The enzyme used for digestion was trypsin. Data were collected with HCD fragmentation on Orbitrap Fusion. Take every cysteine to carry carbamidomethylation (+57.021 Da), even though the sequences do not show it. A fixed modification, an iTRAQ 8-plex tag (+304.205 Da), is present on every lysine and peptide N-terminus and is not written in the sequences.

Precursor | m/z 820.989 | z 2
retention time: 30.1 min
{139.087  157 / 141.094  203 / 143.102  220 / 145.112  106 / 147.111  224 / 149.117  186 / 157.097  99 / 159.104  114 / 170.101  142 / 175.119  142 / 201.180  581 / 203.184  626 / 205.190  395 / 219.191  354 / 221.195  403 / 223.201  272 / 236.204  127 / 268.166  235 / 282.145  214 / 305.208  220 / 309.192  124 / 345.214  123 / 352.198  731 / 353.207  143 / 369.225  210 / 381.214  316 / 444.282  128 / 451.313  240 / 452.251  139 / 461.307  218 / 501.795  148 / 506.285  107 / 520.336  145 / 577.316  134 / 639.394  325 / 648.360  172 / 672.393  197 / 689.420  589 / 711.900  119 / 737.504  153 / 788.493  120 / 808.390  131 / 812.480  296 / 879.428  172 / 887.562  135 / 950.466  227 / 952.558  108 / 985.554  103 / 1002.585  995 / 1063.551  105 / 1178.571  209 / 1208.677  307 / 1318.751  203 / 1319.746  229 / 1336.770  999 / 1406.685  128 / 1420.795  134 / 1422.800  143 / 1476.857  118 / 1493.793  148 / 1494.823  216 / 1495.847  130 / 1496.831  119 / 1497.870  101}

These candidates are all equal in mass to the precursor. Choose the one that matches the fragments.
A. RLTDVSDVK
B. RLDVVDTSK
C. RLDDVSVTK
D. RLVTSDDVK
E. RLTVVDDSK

B fits best.

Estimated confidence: 0.98
Labelled peaks: b5++ = 444.28, y1+ = 451.31, b1+ = 461.31, b6++ = 501.80, y2-H2O+ = 520.34, y3+ = 639.39, b3-NH3+ = 672.39, b3+ = 689.42, b4+ = 788.49, p-NH3++ = 812.48, b5+ = 887.56, y6+ = 952.56, b6-NH3+ = 985.55, b6+ = 1002.59